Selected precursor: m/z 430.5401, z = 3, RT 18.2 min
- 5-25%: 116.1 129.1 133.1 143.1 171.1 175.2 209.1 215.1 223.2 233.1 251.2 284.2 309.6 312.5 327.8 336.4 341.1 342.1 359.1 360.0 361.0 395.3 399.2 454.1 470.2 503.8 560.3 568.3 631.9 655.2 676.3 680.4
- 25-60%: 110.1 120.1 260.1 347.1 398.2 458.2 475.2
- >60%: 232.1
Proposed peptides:
1. FLHIGSC[Carbamidomethyl]QDGR: near certain
Calculated monoisotopic mass: 1288.5983 Da
Share of listed intensity explained: 47%
Backbone bonds with an ion: 6 of 10
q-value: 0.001
Measured neutral mass: 1288.598 Da
Peptide ends: one end was not made by the enzyme
Order taken from the database: F1-H3, I4-G5, S6-C7
Ions assigned: 110.1 [H immonium], 120.1 [F immonium], 175.2 [y1], 215.1 [y2-NH3], 232.1 [y2], 347.1 [y3], 398.2 [b3], 399.2 [b3 isotope], 458.2 [y4-NH3], 475.2 [y4], 568.3 [b5]

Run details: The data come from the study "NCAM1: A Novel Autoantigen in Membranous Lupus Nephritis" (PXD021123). Organism: Homo sapiens. Sample conditions: material: frozen kidney biopsy tissue; extract: IgG co-immunoprecipitation (protein G beads). Digested with trypsin. MS instrument: Orbitrap Fusion Lumos | fragmentation: HCD. Fragment m/z values are accurate only to about 0.5.